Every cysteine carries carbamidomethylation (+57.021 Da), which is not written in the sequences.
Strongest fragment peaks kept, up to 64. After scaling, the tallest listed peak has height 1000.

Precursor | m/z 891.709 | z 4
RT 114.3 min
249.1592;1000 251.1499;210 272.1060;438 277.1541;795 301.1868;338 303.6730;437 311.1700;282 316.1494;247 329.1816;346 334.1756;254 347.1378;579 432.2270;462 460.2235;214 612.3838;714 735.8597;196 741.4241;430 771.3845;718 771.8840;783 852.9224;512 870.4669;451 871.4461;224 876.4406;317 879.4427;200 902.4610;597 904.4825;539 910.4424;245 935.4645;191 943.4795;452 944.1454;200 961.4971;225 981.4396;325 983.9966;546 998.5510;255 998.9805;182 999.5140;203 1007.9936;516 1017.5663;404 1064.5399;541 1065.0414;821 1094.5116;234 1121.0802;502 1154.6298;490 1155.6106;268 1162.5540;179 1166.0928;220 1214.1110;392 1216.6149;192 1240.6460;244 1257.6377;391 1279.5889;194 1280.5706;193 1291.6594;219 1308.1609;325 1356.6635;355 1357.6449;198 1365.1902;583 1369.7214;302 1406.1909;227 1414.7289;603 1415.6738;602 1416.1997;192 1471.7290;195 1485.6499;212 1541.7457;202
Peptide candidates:
  MSAGIYIVNTSWLIEQMEKENQKEEPINLR, 90%
Modifications: none
Monoisotopic mass: 3562.7800 Da
Explained intensity: 46%
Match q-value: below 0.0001
Protein match: Glucose-1-phosphate adenylyltransferase subunit GlgD (glgD, A0AAX1K3I5)
Order taken from the database: M1-G4, Y6-I7, M17-K19, N21-Q22, P26-R30
Explained peaks: b3-H2O = 272.1060; int. SAGI = 329.1816; int. GIY = 334.1756; b4 = 347.1378; a5 = 432.2270; b5 = 460.2235; y5 = 612.3838; y6 = 741.4241; y7 = 870.4669; y14²⁺ = 879.4427; y22³⁺ = 910.4424; y15²⁺ = 943.4795; y8 = 998.5510; y16-H2O²⁺ = 998.9805; y16²⁺ = 1007.9936; y17²⁺ = 1064.5399; y17²⁺ isotope = 1065.0414; y18²⁺ = 1121.0802; b20²⁺ = 1162.5540; y19²⁺ = 1214.1110; y10 = 1240.6460; y20²⁺ = 1257.6377; y21²⁺ = 1308.1609; y22-NH3²⁺ = 1356.6635; y22²⁺ = 1365.1902; y11 = 1369.7214; y23-NH3²⁺ = 1406.1909; y23²⁺ = 1414.7289

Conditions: Derived from Streptococcus mutans serotype C. Recorded for this sample: material: cytoplasmic membrane; medium: Terleckyj defined medium; genotype: wild type. Peptides were generated by digestion with trypsin. Instrument = Q Exactive HF.